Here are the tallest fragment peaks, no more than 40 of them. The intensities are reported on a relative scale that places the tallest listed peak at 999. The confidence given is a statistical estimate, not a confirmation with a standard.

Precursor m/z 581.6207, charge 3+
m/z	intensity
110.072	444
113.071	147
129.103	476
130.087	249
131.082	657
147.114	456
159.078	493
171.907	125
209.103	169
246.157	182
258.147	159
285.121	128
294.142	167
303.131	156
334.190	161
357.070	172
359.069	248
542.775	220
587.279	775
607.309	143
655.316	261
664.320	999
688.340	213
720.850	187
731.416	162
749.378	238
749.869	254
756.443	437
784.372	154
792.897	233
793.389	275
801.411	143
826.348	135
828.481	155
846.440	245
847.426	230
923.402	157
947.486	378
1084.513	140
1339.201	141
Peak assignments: 664.320 = y12++; 131.082 = a2; 159.078 = b2; 129.103 = y1-H2O; 147.114 = y1; 110.072 = Imm-H; 947.486 = y8; 655.316 = y12-H2O++; 130.087 = y1-NH3; 846.440 = y7; 749.378 = y14++; 792.897 = y15++; 542.775 = y9++; 720.850 = y13++; 209.103 = int(AH); 731.416 = y6; 258.147 = int(SGI); 303.131 = b4; 784.372 = y15-NH3++; 285.121 = b4-H2O
ID: ASSGIN(+0.98)GAHTDTQQNLK (probable)
Elemental formula: C70H115N23O29
Calculated monoisotopic mass: 1741.8231 Da
Error: +9.8 ppm
Share of listed intensity explained: 60%
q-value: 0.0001
Neutral mass: 1741.840 Da

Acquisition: Organism: Saccharomyces cerevisiae. Experimental condition: material: mitochondria; genotype: fmp40 deletion; method: Orbitrap Exploris 480, DDA positive mode. Digested with trypsin. Peptides were fragmented with HCD.